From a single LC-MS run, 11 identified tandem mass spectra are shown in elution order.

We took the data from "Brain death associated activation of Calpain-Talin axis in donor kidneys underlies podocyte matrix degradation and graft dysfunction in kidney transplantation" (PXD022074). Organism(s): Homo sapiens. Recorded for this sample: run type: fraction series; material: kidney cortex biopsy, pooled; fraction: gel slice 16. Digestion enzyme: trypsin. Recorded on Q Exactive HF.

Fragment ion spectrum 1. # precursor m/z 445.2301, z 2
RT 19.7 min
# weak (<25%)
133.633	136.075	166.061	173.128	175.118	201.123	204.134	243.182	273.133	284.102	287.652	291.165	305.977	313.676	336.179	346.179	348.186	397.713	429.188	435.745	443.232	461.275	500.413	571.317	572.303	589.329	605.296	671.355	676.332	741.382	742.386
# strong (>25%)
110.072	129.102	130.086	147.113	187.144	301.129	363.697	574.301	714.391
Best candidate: YHQIGSGK [99%]
Monoisotopic mass: 888.4454 Da
Error: +0.3 ppm
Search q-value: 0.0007
Species: Homo sapiens
Residues the ladder does not order: none
Assignments:
110.072	Imm-H
129.102	y_1-18
130.086	y_1-17
136.075	Imm-Y
147.113	y_1
204.134	y_2
273.133	a_2
291.165	y_3
301.129	b_2
348.186	y_4
363.697	y_7^2
429.188	b_3
461.275	y_5
571.317	y_6-18
572.303	y_6-17
589.329	y_6

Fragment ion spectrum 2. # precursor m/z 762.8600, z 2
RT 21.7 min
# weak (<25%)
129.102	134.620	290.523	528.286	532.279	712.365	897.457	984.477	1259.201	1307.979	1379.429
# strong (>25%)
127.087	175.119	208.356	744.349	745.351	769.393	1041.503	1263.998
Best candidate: GPGGSQGSQGPSPQGAR [90%]
Monoisotopic mass: 1523.7077 Da
Error: -1.5 ppm
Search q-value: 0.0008
Species: Homo sapiens
Residues the ladder does not order: G1-Q6, P11-S12, P13-A16
Assignments:
127.087	a_2
175.119	y_1
528.286	y_5
712.365	y_7
769.393	y_8
897.457	y_9
984.477	y_10
1041.503	y_11

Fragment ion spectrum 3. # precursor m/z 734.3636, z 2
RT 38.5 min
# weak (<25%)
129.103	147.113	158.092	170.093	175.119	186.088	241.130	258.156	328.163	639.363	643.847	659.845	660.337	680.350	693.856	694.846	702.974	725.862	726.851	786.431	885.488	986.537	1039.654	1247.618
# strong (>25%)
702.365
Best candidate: RTGPLNFVTC[Carbamidomethyl]M[Oxidation]R [90%]
Monoisotopic mass: 1466.7122 Da
Error: +0.3 ppm
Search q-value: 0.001
Species: Homo sapiens
Residues the ladder does not order: R1-T2, G3-N6, C10-M11
Assignments:
158.092	y_1-17
175.119	y_1
241.130	b_2-17
258.156	b_2
639.363	b_6
702.365	parent-64^2
725.862	parent-17^2
786.431	b_7
885.488	b_8
986.537	b_9
1247.618	y_11-64

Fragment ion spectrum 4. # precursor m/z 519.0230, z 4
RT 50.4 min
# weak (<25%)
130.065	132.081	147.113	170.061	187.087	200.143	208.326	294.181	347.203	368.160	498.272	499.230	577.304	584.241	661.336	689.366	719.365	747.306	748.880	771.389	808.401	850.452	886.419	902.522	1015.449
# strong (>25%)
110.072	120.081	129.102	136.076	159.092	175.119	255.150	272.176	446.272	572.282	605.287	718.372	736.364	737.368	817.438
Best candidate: DRFWLVIKEDGHMVTAR [99%]
Monoisotopic mass: 2072.0626 Da
Error: +0.2 ppm
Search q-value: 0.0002
Species: Homo sapiens
Residues the ladder does not order: D1-W4, G11-H12, T15-A16
Assignments:
110.072	Imm-H
120.081	Imm-F
159.092	Imm-W
175.119	y_1
347.203	y_3
446.272	y_4
499.230	y_9-18^2
572.282	y_10^2
577.304	y_5
605.287	b_4
718.372	b_5
748.880	b_12^2
771.389	y_7
817.438	b_6
886.419	y_8
1015.449	y_9

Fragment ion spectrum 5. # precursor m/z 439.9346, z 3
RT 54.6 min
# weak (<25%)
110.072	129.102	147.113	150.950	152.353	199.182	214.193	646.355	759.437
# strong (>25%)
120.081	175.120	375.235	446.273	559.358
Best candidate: AEKGFLLLASLR [90%]
Monoisotopic mass: 1316.7816 Da
Error: +0.3 ppm
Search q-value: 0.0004
Species: Homo sapiens
Residues the ladder does not order: A1-L6, S10-L11
Assignments:
120.081	Imm-F
175.120	y_1
375.235	y_3
446.273	y_4
559.358	y_5
646.355	b_6
759.437	b_7

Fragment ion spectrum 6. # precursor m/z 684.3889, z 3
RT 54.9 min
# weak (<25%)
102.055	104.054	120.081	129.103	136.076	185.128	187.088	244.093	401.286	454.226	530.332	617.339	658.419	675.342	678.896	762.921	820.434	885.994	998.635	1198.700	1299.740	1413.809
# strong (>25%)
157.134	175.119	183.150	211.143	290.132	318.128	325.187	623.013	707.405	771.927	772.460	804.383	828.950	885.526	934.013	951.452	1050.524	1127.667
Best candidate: LAPLNEGGTAELLNKEILR [99%]
Monoisotopic mass: 2050.1423 Da
Error: +1.3 ppm
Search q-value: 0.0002
Species: Homo sapiens
Residues the ladder does not order: L1-A2, P3-L4
Assignments:
102.055	Imm-E
157.134	a_2
175.119	y_1
183.150	internal PL-28
185.128	b_2
211.143	internal PL
244.093	internal NE
325.187	internal PLN
401.286	y_3
454.226	internal PLNE
530.332	y_4
623.013	y_17^3
658.419	y_5
678.896	y_12^2
707.405	y_13^2
762.921	y_14-18^2
771.927	y_14^2
772.460	y_6
820.434	y_15-17^2
828.950	y_15^2
934.013	y_17^2
998.635	y_8
1127.667	y_9
1198.700	y_10
1299.740	y_11
1413.809	y_13

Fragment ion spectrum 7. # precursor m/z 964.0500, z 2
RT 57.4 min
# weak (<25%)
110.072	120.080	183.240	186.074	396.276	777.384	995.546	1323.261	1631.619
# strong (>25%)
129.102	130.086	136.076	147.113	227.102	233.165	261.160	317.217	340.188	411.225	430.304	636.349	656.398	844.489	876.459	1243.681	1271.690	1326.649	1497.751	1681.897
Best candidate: RFVGLGTLPMQAPELAVK [90%]
Monoisotopic mass: 1926.0761 Da
Error: +4.9 ppm
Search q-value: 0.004
Species: Homo sapiens
Residues the ladder does not order: R1-L8, P9-A12, P13-E14
Assignments:
120.080	Imm-F
129.102	y_1-18
130.086	y_1-17
147.113	y_1
317.217	y_3
340.188	internal PEL
411.225	internal APEL
430.304	y_4
636.349	b_12^2
656.398	y_6
844.489	b_8
1271.690	b_12
1681.897	b_16

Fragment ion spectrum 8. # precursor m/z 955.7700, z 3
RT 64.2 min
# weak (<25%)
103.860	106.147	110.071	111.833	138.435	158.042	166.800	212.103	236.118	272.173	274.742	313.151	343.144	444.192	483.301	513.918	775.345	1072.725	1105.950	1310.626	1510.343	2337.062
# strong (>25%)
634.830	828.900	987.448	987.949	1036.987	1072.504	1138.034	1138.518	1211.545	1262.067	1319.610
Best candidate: MPNTFMAVAMDLC[Carbamidomethyl]DRDSPFGSIHPR [90%]
Monoisotopic mass: 2864.2866 Da
Error: +0.5 ppm
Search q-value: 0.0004
Species: Homo sapiens
Residues the ladder does not order: M1-N3, A9-D11, L12-D14, R15-H23, P24-R25
Assignments:
110.071	Imm-H
212.103	internal PN
272.173	y_2
313.151	internal PNT
343.144	b_3
444.192	b_4
634.830	y_11^2
828.900	y_14^2
987.448	y_17^2
987.949	y_17^2+i
1036.987	y_18^2
1072.504	y_19^2
1138.034	y_20^2

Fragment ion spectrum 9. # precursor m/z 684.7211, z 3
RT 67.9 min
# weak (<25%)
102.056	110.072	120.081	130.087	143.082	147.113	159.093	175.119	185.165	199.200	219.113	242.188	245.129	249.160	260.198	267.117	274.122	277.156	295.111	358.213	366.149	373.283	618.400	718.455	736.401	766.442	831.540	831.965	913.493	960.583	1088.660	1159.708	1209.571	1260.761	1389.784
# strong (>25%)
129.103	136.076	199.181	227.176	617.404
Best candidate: ILYMAAETAKELTPFLLK [99%]
Monoisotopic mass: 2051.1377 Da
Error: +1.8 ppm
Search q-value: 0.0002
Species: Homo sapiens
Residues the ladder does not order: P14-F15
Assignments:
102.056	Imm-E
120.081	Imm-F
129.103	y_1-18
130.087	y_1-17
136.076	Imm-Y
143.082	internal AA
147.113	y_1
199.181	a_2
227.176	b_2
242.188	y_2-18
245.129	internal PF
249.160	internal LY-28
260.198	y_2
267.117	internal YM-28
274.122	internal MAA
277.156	internal LY
295.111	internal YM
358.213	internal PFL
366.149	internal YMA
373.283	y_3
617.404	y_5
718.455	y_6
766.442	y_14^2
831.540	y_7
831.965	y_15^2
913.493	y_16^2
960.583	y_8
1088.660	y_9
1159.708	y_10
1260.761	y_11
1389.784	y_12

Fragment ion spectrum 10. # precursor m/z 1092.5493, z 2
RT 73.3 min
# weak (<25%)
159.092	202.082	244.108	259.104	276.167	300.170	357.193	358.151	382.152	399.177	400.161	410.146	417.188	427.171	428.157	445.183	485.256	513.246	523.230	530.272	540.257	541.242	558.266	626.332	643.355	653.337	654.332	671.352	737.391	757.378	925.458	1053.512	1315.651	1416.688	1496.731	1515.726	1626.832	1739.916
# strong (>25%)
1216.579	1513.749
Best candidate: SNGWILPTVYQGMYNAITR [99%]
Monoisotopic mass: 2183.0834 Da
Error: +0.3 ppm
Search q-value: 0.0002
Species: Homo sapiens
Residues the ladder does not order: S1-N2, G12-M13, Y14-I17, T18-R19
Assignments:
159.092	Imm-W
202.082	b_2
244.108	internal GW
259.104	b_3
276.167	y_2
300.170	internal WI
357.193	internal GWI
358.151	internal NGW
417.188	a_4
427.171	b_4-18
428.157	b_4-17
445.183	b_4
530.272	a_5
540.257	b_5-18
541.242	b_5-17
558.266	b_5
643.355	a_6
653.337	b_6-18
654.332	b_6-17
671.352	b_6
737.391	y_6
757.378	y_13^2
925.458	y_8
1053.512	y_9
1216.579	y_10
1315.651	y_11
1416.688	y_12
1496.731	y_13-17
1513.749	y_13
1626.832	y_14
1739.916	y_15

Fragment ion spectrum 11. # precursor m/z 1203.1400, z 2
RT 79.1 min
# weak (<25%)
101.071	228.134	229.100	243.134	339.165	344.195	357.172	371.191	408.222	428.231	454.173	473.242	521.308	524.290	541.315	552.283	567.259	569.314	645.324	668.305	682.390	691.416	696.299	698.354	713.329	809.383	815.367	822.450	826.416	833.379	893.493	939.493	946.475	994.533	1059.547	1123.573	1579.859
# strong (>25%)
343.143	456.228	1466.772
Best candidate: LEQPMNLIPFVETAMGLLNFK [99%]
Monoisotopic mass: 2404.2535 Da
Error: +5.0 ppm
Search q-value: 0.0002
Species: Homo sapiens
Residues the ladder does not order: L1-E2, P4-N6, P9-V11, G16-L17, N19-K21
Assignments:
101.071	Imm-Q
228.134	internal NL
229.100	internal PM
243.134	b_2
343.143	internal PMN
344.195	internal PFV
371.191	b_3
408.222	y_3
456.228	internal PMNL
473.242	internal PFVE
521.308	y_4
569.314	internal PMNLI
645.324	internal PFVETA
691.416	y_6
696.299	b_6-17
713.329	b_6
809.383	b_7-17
822.450	y_7
826.416	b_7
893.493	y_8
939.493	b_8
994.533	y_9
1123.573	y_10
1466.772	y_13
1579.859	y_14